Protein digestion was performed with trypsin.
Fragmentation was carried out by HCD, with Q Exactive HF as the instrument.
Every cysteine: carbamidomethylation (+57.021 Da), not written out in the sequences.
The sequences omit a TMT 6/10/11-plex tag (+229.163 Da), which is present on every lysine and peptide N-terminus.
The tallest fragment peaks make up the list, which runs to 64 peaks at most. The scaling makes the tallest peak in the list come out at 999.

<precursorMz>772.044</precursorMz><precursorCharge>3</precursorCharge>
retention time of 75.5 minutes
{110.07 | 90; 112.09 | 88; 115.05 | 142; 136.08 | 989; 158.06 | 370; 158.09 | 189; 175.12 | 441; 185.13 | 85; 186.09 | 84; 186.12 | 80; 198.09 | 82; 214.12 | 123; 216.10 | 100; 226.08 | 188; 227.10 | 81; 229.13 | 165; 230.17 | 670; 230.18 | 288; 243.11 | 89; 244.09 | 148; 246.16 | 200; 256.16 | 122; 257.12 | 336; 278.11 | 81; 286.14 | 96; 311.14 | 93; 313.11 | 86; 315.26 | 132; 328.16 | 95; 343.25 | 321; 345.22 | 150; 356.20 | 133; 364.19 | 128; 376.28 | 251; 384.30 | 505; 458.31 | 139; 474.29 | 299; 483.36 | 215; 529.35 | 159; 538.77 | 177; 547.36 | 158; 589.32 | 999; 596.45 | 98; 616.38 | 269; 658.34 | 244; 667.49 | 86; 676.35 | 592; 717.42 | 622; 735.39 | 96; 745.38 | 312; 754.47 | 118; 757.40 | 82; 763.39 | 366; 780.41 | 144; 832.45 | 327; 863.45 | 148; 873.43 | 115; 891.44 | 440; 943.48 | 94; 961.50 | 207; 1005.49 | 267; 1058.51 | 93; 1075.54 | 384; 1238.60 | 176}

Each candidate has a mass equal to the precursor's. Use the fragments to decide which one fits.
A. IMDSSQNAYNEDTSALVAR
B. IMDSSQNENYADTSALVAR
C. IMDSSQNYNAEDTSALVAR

Best fit: A

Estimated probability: 99%
Fragment matches: 589.32 b3; 136.08 Imm-Y; 230.17 whole tag; 717.42 y7; 676.35 b4; 175.12 y1; 891.44 b6; 1075.54 y10; 763.39 b5; 832.45 y8; 343.25 b1; 745.38 b5-H2O; 474.29 b2; 616.38 y6; 1005.49 b7; 658.34 b4-H2O; 961.50 y9; 246.16 y2; 158.09 y1-NH3; 226.08 int. NE-H2O; 1238.60 y11; 229.13 y2-NH3; 529.35 y5; 345.22 y3; 863.45 a6; 244.09 int. NE; 458.31 y4; 315.26 a1; 873.43 b6-H2O; 216.10 int. SQ; 735.39 a5; 943.48 y9-H2O; 1058.51 b8-H2O; 243.11 int. QN; 112.09 Imm-R-NH3; 185.13 int. AL; 186.09 int. NA; 198.09 int. SQ-H2O; 278.11 int. YN